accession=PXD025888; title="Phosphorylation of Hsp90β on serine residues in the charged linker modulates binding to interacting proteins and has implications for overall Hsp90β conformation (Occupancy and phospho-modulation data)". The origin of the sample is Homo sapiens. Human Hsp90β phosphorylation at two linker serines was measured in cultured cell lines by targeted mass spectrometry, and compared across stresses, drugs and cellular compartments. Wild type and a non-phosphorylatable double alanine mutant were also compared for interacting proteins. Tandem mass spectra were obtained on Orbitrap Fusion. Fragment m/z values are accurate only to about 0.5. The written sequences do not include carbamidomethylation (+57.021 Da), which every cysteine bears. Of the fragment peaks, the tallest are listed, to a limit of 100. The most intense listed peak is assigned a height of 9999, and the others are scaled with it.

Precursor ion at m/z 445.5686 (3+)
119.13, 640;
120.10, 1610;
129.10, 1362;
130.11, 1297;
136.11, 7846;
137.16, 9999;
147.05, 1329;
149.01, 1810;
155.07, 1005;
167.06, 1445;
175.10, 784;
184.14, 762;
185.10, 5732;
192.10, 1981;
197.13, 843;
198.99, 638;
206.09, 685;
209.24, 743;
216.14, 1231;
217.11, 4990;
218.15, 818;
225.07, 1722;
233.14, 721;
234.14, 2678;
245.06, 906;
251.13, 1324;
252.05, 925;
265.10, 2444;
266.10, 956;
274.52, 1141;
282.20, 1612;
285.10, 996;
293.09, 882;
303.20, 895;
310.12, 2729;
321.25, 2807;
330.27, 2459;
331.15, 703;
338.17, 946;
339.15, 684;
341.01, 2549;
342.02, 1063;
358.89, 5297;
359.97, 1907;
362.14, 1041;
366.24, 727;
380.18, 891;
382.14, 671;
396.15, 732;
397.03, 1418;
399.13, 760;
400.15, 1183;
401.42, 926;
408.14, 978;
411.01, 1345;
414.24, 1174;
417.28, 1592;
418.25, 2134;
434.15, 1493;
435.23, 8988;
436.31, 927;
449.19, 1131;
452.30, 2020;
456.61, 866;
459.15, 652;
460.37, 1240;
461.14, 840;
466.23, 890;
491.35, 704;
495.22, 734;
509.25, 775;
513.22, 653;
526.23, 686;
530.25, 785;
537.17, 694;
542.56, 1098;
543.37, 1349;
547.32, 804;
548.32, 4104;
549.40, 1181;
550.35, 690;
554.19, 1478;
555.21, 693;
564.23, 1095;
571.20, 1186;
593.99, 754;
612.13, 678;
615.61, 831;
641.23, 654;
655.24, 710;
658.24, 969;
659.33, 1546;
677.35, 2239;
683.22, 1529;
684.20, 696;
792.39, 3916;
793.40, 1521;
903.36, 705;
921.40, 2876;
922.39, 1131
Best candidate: NK(+8)YEDEINK(+8)R(+10)
Confidence: 0.99
Alternative assignments: none close
Elemental formula: C37[13C]18H89N9[15N]8O20 | Precursor error: +0.2 ppm | Share of listed intensity explained: 35% | Neutral mass: 1333.684 Da | Stretches of unproven order: N1-K2
Assignments: y3 435.23; imm. Y 136.11; y1 185.10; y4 548.32; y6 792.39; y7 921.40; y2 321.25; b2-17 234.14; y5 677.35; y3-17 418.25; y6 isotope 793.40; y1-18 167.06; b2 251.13; y4 isotope 549.40; b3 414.24; y7 isotope 922.39; b5 658.24; y3 isotope 436.31; y2-18 303.20; b3-18 396.15; b2-18 233.14; b4-17 526.23; b5-17 641.23